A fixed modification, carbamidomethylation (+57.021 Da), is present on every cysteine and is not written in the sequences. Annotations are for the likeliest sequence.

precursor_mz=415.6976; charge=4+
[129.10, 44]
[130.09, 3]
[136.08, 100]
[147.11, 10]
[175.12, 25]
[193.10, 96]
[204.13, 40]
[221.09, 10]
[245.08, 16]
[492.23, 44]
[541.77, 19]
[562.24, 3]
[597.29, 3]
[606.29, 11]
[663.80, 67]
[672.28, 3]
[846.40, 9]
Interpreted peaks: y1+ at 147.11 | y2+ at 204.13 | y8+ at 846.40 | y9++ at 492.23 | y10++ at 541.77 | y11++ at 606.29 | y12++ at 663.80 | y1-H2O+ at 129.10 | y1-NH3+ at 130.09 | y11-H2O++ at 597.29 | internal GY-CO at 193.10 | internal GY at 221.09 | internal DE at 245.08 | imm. Y at 136.08
Possible peptides:
1. LGYDEVHNARGEDGK, confident, 99%
Elemental formula: C69H106N22O26
Calculated monoisotopic mass: 1658.7649 Da
Bonds covered: 7 of 14
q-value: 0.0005
Protein: Outer membrane porin F (oprF, Q88L46)
Protein positions: 70-84
Taxon: Pseudomonas putida
Measured neutral mass: 1658.761 Da

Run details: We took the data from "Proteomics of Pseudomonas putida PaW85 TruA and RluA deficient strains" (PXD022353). The sample under study is from Pseudomonas putida KT2440. Sample details: strain: PaW85 (KT2440 isogenic); material: whole cells; genotype: wild type; medium: M9 glucose + casamino acids; time: mid-log phase. Proteolysis was carried out with trypsin. MS instrument: LTQ Orbitrap XL.